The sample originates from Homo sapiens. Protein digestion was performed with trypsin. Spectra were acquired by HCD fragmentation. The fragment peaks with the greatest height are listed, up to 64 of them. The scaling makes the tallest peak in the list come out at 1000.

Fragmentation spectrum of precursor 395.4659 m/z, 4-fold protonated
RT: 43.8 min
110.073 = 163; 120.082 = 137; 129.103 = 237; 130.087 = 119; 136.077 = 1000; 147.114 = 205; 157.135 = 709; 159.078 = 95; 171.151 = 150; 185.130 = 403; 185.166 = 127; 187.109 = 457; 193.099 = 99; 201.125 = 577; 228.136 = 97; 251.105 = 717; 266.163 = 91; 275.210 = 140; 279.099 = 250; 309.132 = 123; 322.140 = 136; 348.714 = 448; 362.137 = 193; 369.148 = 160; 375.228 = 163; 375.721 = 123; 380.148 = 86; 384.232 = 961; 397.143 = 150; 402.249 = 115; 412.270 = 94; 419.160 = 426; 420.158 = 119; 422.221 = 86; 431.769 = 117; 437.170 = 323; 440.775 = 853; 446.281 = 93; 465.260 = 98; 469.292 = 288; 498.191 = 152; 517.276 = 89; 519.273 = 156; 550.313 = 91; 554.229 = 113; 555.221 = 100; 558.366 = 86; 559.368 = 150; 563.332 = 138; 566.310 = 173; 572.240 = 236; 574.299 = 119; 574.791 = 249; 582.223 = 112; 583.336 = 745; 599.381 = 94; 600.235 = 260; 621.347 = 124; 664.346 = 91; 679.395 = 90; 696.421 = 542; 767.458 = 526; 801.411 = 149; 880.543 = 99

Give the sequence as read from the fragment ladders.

The precursor at m/z 395.4659, charge 4+, has a neutral mass of 1577.834 Da.

For the y series, read from the C-terminus and start from water plus a proton (19.018):
y1 147.114: +128.096 = K
y2 275.210: +128.096 = K
y3 412.270: +137.060 = H
y4 469.292: +57.022 = G
y5 583.336: +114.044 = N
y6 696.421: +113.085 = L/I
y7 767.458: +71.037 = A
y8 880.543: +113.085 = L/I
Final y -> MH+: 698.30 = an unresolved gap

b series, N-terminal residue first, counted from a proton (1.007):
b2 279.099: +278.092 = perhaps D + Y, or F + M, or M + M(+15.99) (order unknown)
b3 380.148: +101.049 = T
b4 437.170: +57.022 = G
b5 600.235: +163.065 = Y

Joining the ladders at b 600.235 and y 880.543: 99.07 = V

The steps fix [278.092]TGYVLALNGHKK, where a mass stands for residues that they leave open. Mass does not tell L from I, so L stands for either.

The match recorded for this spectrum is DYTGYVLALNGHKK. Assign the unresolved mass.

Gap 278.092 -> DY (278.090)
Its calculated mass is 1577.820 Da, and the precursor gives 1577.834.

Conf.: near certain
Fragment annotation:
  136.08 Imm-Y
  384.23 y7^2
  440.78 y8^2
  583.34 y5
  251.11 a2
  157.14 int LA-CO
  696.42 y6
  767.46 y7
  348.71 y6^2
  419.16 b4-H2O
  185.13 int LA
  437.17 b4
  469.29 y4
  600.24 b5
  279.10 b2
  129.10 y1-H2O
  572.24 a5
  147.11 y1
  362.14 b3-H2O
  566.31 y5-NH3
  110.07 Imm-H
  275.21 y2
  563.33 y10-NH3^2
  322.14 int YTG
  309.13 int NGH
  375.72 y7-NH3^2
  130.09 y1-NH3
  582.22 b5-H2O
  880.54 y8
  228.14 int LN
  159.08 int TG
  412.27 y3
  266.16 int HK
  679.40 y6-NH3
  380.15 b3
  422.22 int LNGH